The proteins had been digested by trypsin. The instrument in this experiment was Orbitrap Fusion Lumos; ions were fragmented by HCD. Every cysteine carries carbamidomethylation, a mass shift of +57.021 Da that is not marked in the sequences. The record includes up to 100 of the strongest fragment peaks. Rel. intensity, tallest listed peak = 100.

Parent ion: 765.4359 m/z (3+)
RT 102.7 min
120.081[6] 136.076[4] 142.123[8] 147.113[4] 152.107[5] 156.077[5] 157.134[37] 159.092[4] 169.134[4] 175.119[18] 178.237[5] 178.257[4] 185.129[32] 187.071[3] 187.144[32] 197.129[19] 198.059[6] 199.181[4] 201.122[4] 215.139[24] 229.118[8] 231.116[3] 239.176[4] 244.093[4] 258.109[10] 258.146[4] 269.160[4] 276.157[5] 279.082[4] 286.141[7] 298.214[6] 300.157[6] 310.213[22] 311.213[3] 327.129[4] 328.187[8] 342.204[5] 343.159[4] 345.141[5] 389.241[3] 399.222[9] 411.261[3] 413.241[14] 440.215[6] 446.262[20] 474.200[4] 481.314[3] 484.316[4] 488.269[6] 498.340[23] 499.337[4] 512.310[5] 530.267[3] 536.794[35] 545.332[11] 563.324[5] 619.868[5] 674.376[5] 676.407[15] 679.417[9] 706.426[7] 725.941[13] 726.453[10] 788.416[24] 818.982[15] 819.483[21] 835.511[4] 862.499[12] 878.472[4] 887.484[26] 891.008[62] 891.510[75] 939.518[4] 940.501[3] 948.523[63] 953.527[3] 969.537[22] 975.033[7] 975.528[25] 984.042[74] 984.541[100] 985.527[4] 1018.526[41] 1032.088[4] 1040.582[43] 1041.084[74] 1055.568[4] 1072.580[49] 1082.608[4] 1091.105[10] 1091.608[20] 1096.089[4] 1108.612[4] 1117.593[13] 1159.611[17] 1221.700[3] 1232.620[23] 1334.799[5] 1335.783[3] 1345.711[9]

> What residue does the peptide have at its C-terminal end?
R = arginine.

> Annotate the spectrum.
y1 at 175.119, y4 at 498.340, y9 at 969.537, y10²⁺ at 563.324, y11²⁺ at 619.868, y12²⁺ at 676.407, y13²⁺ at 725.941, y14²⁺ at 818.982, y15²⁺ at 862.499, y16²⁺ at 891.008, y17²⁺ at 948.523, y18²⁺ at 984.042, y19²⁺ at 1040.582, y20²⁺ at 1091.105, b2 at 215.139, y4-NH3 at 481.314, y10-NH3 at 1108.612, y11-NH3 at 1221.700, y17-H2O²⁺ at 939.518, y18-H2O²⁺ at 975.033, y18-NH3²⁺ at 975.528, b2-H2O at 197.129, b3-H2O at 310.213, a2 at 187.144, internal ADG at 244.093, internal LAD at 300.157, internal PSGT at 343.159, immonium W at 159.092, y14²⁺ M+1 at 819.483, y16²⁺ M+1 at 891.510, y18²⁺ M+1 at 984.541, y19²⁺ M+1 at 1041.084, y20²⁺ M+1 at 1091.608

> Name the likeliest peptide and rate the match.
{"LTLADGSWVLLRPSGTEPLLR": "99%"}
Likely co-fragmented peptide: ALLDVMVNEVGLEK, charge 2, m/z 765.42; its peaks: y1 at 147.113, b2 at 185.129, y2 at 276.157, b3 at 298.214, y3 at 389.241, b4 at 413.241, y4 at 446.262, b5 at 512.310, y5 at 545.332, y6 at 674.376, y7 at 788.416, y8 at 887.484, y9 at 1018.526, y10 at 1117.593, y11 at 1232.620, y12 at 1345.711